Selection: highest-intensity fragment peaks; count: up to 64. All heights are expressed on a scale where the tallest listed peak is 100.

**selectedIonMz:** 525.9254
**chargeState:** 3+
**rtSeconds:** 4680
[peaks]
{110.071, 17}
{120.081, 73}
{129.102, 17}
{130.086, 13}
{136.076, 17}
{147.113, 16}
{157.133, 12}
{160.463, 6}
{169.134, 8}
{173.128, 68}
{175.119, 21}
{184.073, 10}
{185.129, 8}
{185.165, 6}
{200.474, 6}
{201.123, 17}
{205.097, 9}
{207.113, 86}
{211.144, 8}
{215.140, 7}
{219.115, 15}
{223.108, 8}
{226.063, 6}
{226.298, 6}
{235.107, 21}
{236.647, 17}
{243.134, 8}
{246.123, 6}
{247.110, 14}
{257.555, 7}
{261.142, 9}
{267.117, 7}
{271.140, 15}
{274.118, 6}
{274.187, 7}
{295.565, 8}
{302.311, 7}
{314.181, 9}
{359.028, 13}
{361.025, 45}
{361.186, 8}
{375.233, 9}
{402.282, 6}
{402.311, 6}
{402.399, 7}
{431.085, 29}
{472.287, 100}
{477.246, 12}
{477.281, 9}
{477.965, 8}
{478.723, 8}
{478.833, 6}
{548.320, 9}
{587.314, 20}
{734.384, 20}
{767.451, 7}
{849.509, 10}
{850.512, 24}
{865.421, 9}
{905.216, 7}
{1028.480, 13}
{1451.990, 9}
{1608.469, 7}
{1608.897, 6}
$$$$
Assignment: SFAK[GG]YMFDPTVR, 99%
Modifications: a diglycine remnant of ubiquitin on K4
Theoretical neutral mass: 1574.7551 Da
Intensity explained: 51%
Bonds covered: 9 of 11
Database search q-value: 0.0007
Organism: Phaffia rhodozyma
Neutral mass: 1574.754 Da
Stretches of unproven order: S1-F2, A3-K4
Peak assignments: 120.081: imm F | 136.076: imm Y | 173.128: int. TV-CO | 175.119: y_1 | 201.123: int. TV | 207.113: a_2 | 235.107: b_2 | 236.647: y_4^2 | 274.187: y_2 | 314.181: int. AK[GG] | 375.233: y_3 | 472.287: y_4 | 477.246: int. AK[GG]Y | 587.314: y_5 | 734.384: y_6 | 865.421: y_7 | 1028.480: y_8

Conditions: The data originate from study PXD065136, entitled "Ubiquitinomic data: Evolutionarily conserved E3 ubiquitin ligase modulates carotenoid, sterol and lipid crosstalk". The sample was obtained from Phaffia rhodozyma. Sample details: strain: CBS 6938; genotype: wild type; material: cells; time: 12 h culture; extract: K-ε-GG ubiquitin remnant peptide enrichment. Digested with trypsin. Data were collected with HCD fragmentation on Q Exactive HF-X.